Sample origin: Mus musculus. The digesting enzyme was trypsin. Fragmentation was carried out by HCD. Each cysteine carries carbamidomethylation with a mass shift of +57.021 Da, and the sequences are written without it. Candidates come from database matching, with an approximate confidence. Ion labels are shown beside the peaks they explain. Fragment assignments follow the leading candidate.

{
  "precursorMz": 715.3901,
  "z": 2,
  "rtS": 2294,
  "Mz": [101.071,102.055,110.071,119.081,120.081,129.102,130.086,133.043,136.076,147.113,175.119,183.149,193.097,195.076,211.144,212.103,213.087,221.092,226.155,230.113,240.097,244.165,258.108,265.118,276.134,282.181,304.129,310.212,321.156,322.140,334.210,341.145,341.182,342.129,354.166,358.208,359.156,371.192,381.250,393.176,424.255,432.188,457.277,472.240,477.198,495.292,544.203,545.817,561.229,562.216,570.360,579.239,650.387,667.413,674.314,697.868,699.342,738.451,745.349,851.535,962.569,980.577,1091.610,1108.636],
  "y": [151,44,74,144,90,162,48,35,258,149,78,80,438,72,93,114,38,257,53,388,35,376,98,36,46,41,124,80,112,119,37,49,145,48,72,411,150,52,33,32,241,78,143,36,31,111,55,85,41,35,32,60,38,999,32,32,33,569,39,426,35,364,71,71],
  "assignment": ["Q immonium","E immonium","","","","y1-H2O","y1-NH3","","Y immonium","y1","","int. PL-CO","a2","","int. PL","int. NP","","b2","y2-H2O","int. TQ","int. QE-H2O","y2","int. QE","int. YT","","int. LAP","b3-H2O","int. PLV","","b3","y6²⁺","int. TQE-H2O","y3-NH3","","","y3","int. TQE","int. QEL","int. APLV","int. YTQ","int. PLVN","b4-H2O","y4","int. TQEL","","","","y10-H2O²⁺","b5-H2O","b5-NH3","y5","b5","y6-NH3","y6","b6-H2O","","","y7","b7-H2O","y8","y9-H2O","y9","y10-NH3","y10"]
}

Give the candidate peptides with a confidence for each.
GYTQELAPLVNPK (confidence 99%)

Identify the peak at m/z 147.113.
mz=147.113; ion=y1; description=the last residue (K), charge 1+

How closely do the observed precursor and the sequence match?
That is an error of +3.1 ppm, since the calculated m/z is 715.3879.